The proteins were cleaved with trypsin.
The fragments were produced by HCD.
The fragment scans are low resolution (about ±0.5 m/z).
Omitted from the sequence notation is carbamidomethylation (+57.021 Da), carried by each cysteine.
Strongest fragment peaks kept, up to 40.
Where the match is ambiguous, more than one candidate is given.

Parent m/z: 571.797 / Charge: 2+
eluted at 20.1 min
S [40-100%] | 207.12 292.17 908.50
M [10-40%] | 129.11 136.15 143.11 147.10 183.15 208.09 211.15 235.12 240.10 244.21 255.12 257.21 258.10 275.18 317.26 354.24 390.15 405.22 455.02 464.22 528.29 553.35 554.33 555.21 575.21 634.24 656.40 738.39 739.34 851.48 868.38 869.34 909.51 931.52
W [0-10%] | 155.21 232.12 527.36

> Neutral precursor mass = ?
Multiplying (m/z − 1.00728) by 2 gives a neutral mass of 1141.579 Da.

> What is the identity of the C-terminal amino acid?
Lysine, K.

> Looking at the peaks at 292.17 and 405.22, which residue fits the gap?
The residue matching the gap of 113.05 is leucine or isoleucine (L/I), residue mass 113.08.

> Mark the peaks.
[(147.10, "y1 +K"), (275.18, "y2 +Q"), (390.15, "y3 +D"), (575.21, "y5 +GK"), (738.39, "y6 +Y"), (851.48, "y7 +L"), (908.50, "y8 +G"), (455.02, "y8^2+"), (528.29, "y9^2+ +F"), (235.12, "b2 +SF"), (292.17, "b3 +G"), (405.22, "b4 +L"), (868.38, "b8"), (129.11, "y1-H2O"), (257.21, "y2-H2O"), (207.12, "a2"), (136.15, "Y immonium"), (739.34, "y6 iso1"), (869.34, "b8 iso1"), (909.51, "y8 iso1")]

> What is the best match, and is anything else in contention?
SFGLYGKDQK
How sure: 0.99

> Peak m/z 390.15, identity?
The signal at m/z 390.15 corresponds to y3, namely the last 3 residues (DQK), charge 1+.

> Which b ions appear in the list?
b2, b3, b4 and b8.

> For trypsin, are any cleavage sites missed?
The peptide has 1, after K7.